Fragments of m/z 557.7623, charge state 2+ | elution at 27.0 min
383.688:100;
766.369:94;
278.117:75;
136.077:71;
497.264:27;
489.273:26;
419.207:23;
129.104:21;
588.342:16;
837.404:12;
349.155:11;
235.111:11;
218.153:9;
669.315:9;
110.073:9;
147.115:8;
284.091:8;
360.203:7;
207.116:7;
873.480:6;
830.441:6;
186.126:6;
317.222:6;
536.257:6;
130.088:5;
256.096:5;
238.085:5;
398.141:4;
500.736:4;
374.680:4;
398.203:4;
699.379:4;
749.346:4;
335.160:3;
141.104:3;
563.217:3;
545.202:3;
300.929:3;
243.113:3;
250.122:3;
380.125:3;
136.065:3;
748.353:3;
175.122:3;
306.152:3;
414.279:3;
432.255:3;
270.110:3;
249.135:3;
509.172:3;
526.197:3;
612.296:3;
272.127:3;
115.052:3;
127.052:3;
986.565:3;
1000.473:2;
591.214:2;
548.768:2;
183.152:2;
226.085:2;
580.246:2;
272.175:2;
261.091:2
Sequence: [Carbamyl]-AYAPGDHGAGR
Probability correct: 80%
Other contenders: none of these [20%]
Fragment ions: y8(2+) = 383.688 | y8 = 766.369 | b2 = 278.117 | immonium Y = 136.077 | y5 = 497.264 | y9(2+) = 419.207 | y9 = 837.404 | b3 = 349.155 | int YA = 235.111 | y7 = 669.315 | immonium H = 110.073 | y4 = 360.203 | int YA-CO = 207.116 | y10(2+) = 500.736 | y8-H2O(2+) = 374.680 | y8-NH3 = 749.346 | y7(2+) = 335.160 | a2 = 250.122 | y8-H2O = 748.353 | y1 = 175.122 | int PGD = 270.110 | y5(2+) = 249.135 | y6 = 612.296 | b1 = 115.052 | y10 = 1000.473

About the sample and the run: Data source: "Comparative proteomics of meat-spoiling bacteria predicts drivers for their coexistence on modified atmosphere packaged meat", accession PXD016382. Sample details: material: bacterial cells; medium: meat simulation medium; time: exponential growth phase. The proteins had been digested by trypsin. How were the spectra acquired? On Q Exactive HF-X, using HCD.